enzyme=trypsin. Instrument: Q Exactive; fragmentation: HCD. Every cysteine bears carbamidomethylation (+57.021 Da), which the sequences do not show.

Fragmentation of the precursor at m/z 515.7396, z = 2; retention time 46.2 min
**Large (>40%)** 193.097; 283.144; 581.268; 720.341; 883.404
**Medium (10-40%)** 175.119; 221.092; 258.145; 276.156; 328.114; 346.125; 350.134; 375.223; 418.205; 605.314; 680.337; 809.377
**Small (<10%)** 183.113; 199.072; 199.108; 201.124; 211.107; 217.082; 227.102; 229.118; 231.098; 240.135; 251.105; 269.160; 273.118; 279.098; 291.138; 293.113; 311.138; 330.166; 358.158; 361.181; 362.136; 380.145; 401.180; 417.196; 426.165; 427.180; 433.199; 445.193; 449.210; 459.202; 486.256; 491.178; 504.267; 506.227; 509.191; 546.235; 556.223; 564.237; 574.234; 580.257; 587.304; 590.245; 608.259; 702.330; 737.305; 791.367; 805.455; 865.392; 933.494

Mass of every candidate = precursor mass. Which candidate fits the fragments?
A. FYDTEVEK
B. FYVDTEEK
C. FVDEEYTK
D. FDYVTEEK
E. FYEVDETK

A

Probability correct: 99%
Fragment matches: 276.156 is y2 | 375.223 is y3 | 504.267 is y4 | 605.314 is y5 | 720.341 is y6 | 883.404 is y7 | 311.138 is b2 | 426.165 is b3 | 258.145 is y2-H2O | 486.256 is y4-H2O | 587.304 is y5-H2O | 702.330 is y6-H2O | 865.392 is y7-H2O | 433.199 is y7-H2O^2 | 283.144 is a2 | 199.072 is int(DT-H2O) | 201.124 is int(EV-CO) | 211.107 is int(EV-H2O) | 217.082 is int(DT) | 229.118 is int(EV) | 231.098 is int(TE) | 279.098 is int(YD) | 328.114 is int(DTE-H2O) | 330.166 is int(TEV) | 346.125 is int(DTE) | 358.158 is int(EVE) | 362.136 is int(YDT-H2O) | 380.145 is int(YDT) | 445.193 is int(DTEV) | 509.191 is int(YDTE)